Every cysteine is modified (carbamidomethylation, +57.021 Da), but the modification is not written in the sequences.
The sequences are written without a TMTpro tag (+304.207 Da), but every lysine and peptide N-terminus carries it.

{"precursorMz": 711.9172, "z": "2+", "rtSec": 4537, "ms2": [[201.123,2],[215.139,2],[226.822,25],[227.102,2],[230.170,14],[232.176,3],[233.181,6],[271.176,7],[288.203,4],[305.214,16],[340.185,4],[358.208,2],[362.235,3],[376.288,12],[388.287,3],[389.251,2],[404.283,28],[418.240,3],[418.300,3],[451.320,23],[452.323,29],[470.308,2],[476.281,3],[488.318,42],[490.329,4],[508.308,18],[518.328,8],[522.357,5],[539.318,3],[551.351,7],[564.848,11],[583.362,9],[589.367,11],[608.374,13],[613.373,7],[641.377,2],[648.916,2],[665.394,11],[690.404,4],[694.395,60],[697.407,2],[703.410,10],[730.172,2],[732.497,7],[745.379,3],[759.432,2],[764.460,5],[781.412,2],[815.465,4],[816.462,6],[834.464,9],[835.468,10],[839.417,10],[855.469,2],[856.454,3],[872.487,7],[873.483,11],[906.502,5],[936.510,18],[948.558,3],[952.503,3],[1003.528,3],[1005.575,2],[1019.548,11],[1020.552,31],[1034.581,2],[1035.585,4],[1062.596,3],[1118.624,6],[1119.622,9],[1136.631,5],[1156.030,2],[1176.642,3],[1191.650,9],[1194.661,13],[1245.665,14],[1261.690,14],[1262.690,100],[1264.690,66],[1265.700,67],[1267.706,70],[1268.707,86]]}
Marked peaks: 288.203 = y2; 389.251 = y3; 476.281 = y4; 589.367 = y5; 815.465 = y7; 872.487 = y8; 1019.548 = y9; 404.283 = b1; 551.351 = b2; 608.374 = b3; 834.464 = b5; 1034.581 = b7; 271.176 = y2-NH3; 855.469 = y8-NH3; 816.462 = b5-H2O; 376.288 = a1; 703.410 = prec-NH3²⁺; 305.214 = cleaved tag
Call: VFGPELSTLR [90%]
Monoisotopic mass: 1421.8203 Da | Mass error: -0.3 ppm | Intensity explained: 15% | Bonds covered: 7 of 9 | Neutral mass: 1421.820 Da | Residues whose order the peaks leave open: P4-E5, L9-R10

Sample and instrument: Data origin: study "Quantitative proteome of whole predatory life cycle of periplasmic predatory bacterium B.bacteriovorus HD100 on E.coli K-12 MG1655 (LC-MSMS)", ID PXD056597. The sample was obtained from Bdellovibrio bacteriovorus HD100. Conditions of this sample: strain: HD100 and K-12 MG1655; material: cell pellet; genotype: wild type; medium: Ca/HEPES buffer. Digestion: trypsin. The experiment used Orbitrap Fusion Lumos as its mass spectrometer.